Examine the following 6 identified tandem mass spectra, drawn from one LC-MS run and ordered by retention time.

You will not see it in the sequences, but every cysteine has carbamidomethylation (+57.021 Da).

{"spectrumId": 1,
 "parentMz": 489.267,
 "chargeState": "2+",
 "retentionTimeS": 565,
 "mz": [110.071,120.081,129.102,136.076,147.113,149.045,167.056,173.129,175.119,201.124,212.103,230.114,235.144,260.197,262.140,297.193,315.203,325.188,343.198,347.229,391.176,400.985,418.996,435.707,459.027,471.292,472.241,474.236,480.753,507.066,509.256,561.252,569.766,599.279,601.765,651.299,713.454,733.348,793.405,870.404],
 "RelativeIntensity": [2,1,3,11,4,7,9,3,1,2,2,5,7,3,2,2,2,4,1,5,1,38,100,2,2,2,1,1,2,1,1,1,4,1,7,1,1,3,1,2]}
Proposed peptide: LAGTNSSSLK
Match confidence: 90%
Chemical formula: C40H72N12O16; Theoretical neutral mass: 976.5189 Da; Intensity explained: 11%; Cleavages seen: 5 of 9; Residues the ladder does not order: L1-A2, G3-T4, N5-S7
Marked peaks:
mz,ion
129.102,y1-H2O
147.113,y1
260.197,y2
315.203,a4
325.188,b4-H2O
343.198,b4
347.229,y3
480.753,prec-NH3^2
793.405,y8

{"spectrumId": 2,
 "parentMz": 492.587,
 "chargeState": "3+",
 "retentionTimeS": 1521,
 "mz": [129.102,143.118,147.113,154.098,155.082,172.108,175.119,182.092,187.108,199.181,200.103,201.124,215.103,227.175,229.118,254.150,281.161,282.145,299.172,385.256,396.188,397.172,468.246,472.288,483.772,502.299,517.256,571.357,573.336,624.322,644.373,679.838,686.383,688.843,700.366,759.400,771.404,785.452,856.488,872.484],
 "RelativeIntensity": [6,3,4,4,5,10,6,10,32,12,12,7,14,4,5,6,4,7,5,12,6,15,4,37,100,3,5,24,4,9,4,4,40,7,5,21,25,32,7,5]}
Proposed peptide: VETLKEEEEELK
Match confidence: 90%
Chemical formula: C63H106N14O26; Theoretical neutral mass: 1474.7403 Da; Intensity explained: 9%; Cleavages seen: 4 of 11; Residues the ladder does not order: T3-L4, K5-L11
Marked peaks:
mz,ion
129.102,y1-H2O
147.113,y1
201.124,a2
229.118,b2
517.256,y8^2
624.322,y10^2
679.838,y11-H2O^2
688.843,y11^2
Another precursor seems to contribute: ILDAAGANLK [z=2] - b2 227.175, y5 502.299, y6 573.336, y7 644.373, y8 759.400, y9 872.484

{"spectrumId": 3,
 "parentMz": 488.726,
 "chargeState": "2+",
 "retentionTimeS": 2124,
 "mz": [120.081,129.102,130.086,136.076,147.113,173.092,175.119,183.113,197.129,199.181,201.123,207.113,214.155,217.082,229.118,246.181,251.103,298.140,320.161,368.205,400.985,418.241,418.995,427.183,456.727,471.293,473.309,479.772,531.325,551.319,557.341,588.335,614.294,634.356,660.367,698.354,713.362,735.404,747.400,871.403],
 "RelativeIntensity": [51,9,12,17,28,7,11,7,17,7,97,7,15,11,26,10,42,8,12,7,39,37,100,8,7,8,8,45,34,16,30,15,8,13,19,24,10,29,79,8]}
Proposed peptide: DYM[Oxidation]FSGLK
Match confidence: 90%
Chemical formula: C44H65N9O14S; Theoretical neutral mass: 975.4372 Da; Intensity explained: 23%; Cleavages seen: 3 of 7; Residues the ladder does not order: D1-Y2, F4-L7
Marked peaks:
mz,ion
120.081,Imm-F
129.102,y1-H2O
130.086,y1-NH3
136.076,Imm-Y
147.113,y1
251.103,a2
456.727,prec-CH4SO^2
551.319,y5
634.356,y6-CH4SO
698.354,y6

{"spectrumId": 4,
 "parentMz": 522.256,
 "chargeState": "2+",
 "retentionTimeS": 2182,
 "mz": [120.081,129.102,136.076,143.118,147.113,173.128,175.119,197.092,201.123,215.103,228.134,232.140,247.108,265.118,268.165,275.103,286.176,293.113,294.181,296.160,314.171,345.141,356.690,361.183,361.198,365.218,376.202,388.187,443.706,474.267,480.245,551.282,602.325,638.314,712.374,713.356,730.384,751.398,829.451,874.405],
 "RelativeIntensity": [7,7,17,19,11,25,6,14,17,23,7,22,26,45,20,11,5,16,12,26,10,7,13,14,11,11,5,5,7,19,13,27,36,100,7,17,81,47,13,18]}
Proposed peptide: EYLSADAFK
Match confidence: 99%
Chemical formula: C48H70N10O16; Theoretical neutral mass: 1042.4971 Da; Intensity explained: 48%; Cleavages seen: 7 of 8; Residues the ladder does not order: E1-Y2
Marked peaks:
mz,ion
120.081,Imm-F
129.102,y1-H2O
136.076,Imm-Y
147.113,y1
173.128,internal LS-CO
201.123,internal LS
265.118,a2
275.103,b2-H2O
293.113,b2
294.181,y2
345.141,internal SADA
365.218,y3
376.202,y7^2
388.187,b3-H2O
480.245,y4
551.282,y5
638.314,y6
751.398,y7

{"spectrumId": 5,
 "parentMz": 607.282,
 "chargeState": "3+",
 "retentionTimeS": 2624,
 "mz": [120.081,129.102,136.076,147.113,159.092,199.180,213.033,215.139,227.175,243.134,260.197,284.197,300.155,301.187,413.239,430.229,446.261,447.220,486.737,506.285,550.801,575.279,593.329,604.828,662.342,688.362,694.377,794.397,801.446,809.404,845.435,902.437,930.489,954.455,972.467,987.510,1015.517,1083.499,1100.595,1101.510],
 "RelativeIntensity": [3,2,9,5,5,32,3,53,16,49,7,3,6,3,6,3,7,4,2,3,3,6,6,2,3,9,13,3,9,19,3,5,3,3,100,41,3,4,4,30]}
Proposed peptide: WDEM[Oxidation]NILATYHPADK
Match confidence: 90%
Chemical formula: C81H118N20O26S; Theoretical neutral mass: 1818.8247 Da; Intensity explained: 7%; Cleavages seen: 4 of 14; Residues the ladder does not order: W1-I6, A8-H11, P12-D14
Marked peaks:
mz,ion
129.102,y1-H2O
136.076,Imm-Y
147.113,y1
159.092,Imm-W
430.229,y4
902.437,y8
1015.517,y9

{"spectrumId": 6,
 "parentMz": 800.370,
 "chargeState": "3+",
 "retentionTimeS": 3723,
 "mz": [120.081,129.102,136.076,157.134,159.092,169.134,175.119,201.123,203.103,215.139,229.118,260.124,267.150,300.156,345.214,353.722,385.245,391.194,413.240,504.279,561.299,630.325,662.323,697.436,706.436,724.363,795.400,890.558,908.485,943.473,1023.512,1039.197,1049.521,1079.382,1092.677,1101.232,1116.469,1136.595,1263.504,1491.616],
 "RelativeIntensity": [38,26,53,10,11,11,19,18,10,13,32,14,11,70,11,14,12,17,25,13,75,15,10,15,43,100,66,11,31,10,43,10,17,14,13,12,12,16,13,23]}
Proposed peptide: LDAITDEENDM[Oxidation]LDLAYGLTDR
Match confidence: 99%
Chemical formula: C100H159N25O41S; Theoretical neutral mass: 2398.0846 Da; Intensity explained: 67%; Cleavages seen: 13 of 20; Residues the ladder does not order: L1-D2, T5-D10, T19-D20
Marked peaks:
mz,ion
136.076,Imm-Y
175.119,y1
201.123,a2
215.139,internal IT
229.118,b2
300.156,b3
385.245,a4
391.194,y3
413.240,b4
504.279,y4
561.299,y5
724.363,y6
795.400,y7
908.485,y8
1023.512,y9
1116.469,b10
1136.595,y10
1263.504,b11
1491.616,b13

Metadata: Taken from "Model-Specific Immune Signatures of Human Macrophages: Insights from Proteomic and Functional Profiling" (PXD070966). Organism of origin: Homo sapiens. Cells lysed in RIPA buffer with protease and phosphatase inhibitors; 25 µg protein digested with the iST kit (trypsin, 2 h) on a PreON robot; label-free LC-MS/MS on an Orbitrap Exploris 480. Experimental condition: material: PBMC-derived macrophages; treatment: untreated; time: 48 h; medium: RPMI-1640 with 5% human serum and M-CSF. Digestion of the proteins employed trypsin. The fragmentation method was HCD, and the measurements were made on Orbitrap Exploris 480.